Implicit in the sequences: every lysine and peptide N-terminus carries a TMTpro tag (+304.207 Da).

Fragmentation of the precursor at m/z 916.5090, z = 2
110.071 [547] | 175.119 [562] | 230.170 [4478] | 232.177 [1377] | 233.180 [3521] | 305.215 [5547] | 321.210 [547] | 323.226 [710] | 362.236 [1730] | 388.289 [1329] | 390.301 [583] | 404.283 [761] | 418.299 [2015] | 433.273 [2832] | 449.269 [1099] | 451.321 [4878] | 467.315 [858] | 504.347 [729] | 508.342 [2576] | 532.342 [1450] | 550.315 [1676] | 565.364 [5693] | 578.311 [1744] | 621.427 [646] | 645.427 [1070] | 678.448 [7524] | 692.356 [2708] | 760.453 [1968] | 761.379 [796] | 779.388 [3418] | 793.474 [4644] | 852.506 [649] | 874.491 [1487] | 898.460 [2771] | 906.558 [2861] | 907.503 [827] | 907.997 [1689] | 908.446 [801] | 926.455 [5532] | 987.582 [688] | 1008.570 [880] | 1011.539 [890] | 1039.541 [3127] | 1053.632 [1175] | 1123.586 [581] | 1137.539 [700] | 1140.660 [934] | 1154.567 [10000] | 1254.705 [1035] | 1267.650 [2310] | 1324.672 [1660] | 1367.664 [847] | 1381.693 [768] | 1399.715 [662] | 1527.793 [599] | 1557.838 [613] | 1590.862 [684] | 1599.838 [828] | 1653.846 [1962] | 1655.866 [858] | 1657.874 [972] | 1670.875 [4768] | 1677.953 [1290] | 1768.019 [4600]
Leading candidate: GSENSFIDLGGK
How sure: high, 99%
Molecular formula: C68[13C]14H132N16[15N]4O26
Backbone bonds with an ion: 11 of 11
From protein: Fibrinogen-like protein 1 (Fgl1, Q71KU9)
Order taken from the database: none
Assigned peaks:
m/z 305.215: intact tag
m/z 362.236: b(1)
m/z 449.269: b(2)
m/z 451.321: y(1)
m/z 508.342: y(2)
m/z 550.315: a(3)
m/z 565.364: y(3)
m/z 578.311: b(3)
m/z 678.448: y(4)
m/z 692.356: b(4)
m/z 761.379: b(5)-18
m/z 779.388: b(5)
m/z 793.474: y(5)
m/z 898.460: a(6)
m/z 906.558: y(6)
m/z 907.503: parent-18^2+
m/z 907.997: parent-17^2+
m/z 908.446: b(6)-18
m/z 926.455: b(6)
m/z 1011.539: a(7)
m/z 1039.541: b(7)
m/z 1053.632: y(7)
m/z 1137.539: b(8)-17
m/z 1140.660: y(8)
m/z 1154.567: b(8)
m/z 1254.705: y(9)
m/z 1267.650: b(9)
m/z 1324.672: b(10)
m/z 1381.693: b(11)

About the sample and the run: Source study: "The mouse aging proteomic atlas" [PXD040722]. Sample from Mus musculus. Sample details: strain: C57BL/6J; genotype: wild type; mixed in run: ages 6, 15, 24 and 30 months. Enzymatic digestion was performed using trypsin. The instrument used was Orbitrap Fusion Lumos.